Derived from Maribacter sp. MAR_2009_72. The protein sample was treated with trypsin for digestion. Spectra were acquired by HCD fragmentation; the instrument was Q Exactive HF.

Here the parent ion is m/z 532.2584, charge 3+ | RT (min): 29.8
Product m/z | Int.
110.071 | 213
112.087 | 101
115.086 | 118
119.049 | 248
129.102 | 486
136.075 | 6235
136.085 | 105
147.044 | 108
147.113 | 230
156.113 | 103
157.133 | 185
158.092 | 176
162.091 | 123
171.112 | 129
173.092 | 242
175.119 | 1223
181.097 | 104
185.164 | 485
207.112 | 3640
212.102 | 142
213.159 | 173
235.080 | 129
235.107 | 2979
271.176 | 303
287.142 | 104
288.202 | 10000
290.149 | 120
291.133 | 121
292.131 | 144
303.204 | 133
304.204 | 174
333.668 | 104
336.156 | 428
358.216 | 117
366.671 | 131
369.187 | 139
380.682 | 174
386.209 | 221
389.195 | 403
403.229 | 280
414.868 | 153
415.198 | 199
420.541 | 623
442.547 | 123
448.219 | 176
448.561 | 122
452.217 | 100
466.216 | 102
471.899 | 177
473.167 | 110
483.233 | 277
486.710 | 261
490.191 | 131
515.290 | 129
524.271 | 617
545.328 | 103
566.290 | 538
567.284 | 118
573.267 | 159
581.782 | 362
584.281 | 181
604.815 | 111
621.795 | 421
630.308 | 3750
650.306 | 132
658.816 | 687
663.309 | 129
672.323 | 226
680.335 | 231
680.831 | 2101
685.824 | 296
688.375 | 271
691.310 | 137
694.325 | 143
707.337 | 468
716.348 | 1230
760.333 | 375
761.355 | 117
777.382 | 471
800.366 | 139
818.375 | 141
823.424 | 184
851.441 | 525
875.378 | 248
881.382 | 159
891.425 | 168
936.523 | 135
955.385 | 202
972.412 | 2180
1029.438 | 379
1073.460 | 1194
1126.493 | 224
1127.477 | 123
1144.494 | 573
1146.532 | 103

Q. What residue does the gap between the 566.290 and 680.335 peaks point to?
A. The two peaks differ by 114.045; this matches asparagine (N), residue mass 114.043.

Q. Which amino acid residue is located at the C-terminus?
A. Residue: arginine (R).

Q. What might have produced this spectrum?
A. YATPDRNPNYDIR (0.99)

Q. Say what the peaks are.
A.
immonium R-NH3 112.087
immonium Y 136.075
y1-NH3+ 158.092
int. AT 173.092
y1+ 175.119
a2+ 207.112
int. NP 212.102
b2+ 235.107
y2-NH3+ 271.176
y2+ 288.202
b3+ 336.156
int. PDR 369.187
y6-NH3++ 380.682
y6++ 389.195
y3+ 403.229
b4-H2O+ 415.198
y10+++ 420.541
int. PNYD 490.191
y8++ 524.271
y4+ 566.290
y9-NH3++ 573.267
y9++ 581.782
y10-NH3++ 621.795
y10++ 630.308
y5-NH3+ 663.309
y11-NH3++ 672.323
y5+ 680.335
y11++ 680.831
int. PDRNPN 694.325
y12-H2O++ 707.337
y12++ 716.348
y6+ 777.382
b7-H2O+ 800.366
b7+ 818.375
y7+ 891.425